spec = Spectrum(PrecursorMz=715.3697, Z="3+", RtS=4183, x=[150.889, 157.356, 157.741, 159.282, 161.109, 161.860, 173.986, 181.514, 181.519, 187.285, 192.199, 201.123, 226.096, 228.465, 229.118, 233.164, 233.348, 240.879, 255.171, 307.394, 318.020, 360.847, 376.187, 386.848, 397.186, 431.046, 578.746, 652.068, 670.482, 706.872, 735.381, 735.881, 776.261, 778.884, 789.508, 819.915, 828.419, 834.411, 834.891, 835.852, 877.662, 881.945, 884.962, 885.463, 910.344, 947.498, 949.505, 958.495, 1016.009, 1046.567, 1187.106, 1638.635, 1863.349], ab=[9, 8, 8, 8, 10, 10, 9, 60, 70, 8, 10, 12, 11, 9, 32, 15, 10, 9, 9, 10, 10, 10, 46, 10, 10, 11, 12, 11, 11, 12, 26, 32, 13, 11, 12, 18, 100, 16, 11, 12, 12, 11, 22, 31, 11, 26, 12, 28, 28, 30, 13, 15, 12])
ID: IDFIWTNAHVLSC(cam)EAVLR
Chance of being right: 90%
PTMs: carbamidomethylation on C13
Theoretical neutral mass: 2143.0884 Da
Precursor error: -0.5 ppm
Protein match: Putative sphingomylinase (SM, Q0ZAI8)
Organism: Chlamydomonas reinhardtii
Measured neutral mass: 2143.087 Da
Fragment matches:
  828.419 y14++
  376.187 b3
  735.881 y13++ M+1
  229.118 b2
  885.463 y15++ M+1
  1046.567 y9
  958.495 y16++
  1016.009 y17++
  947.498 y8
  735.381 y13++
  884.962 y15++
  834.411 y7
  201.123 a2
  834.891 b14-H2O++

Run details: The sample under study is from Chlamydomonas reinhardtii. Experimental condition: strain: CC-4422 (dhc1b-3, mt+); genotype: dhc1b-3 temperature-sensitive dynein-2 heavy chain mutant; material: cilia; treatment: 34 °C for 10 hours, in situ DSSO cross-linking; medium: Tris-acetate-phosphate (TAP); extract: DSSO cross-linked peptides, size exclusion chromatography fraction; fraction: SEC C4. The digesting enzyme was trypsin. Instrument for these spectra: Orbitrap Eclipse.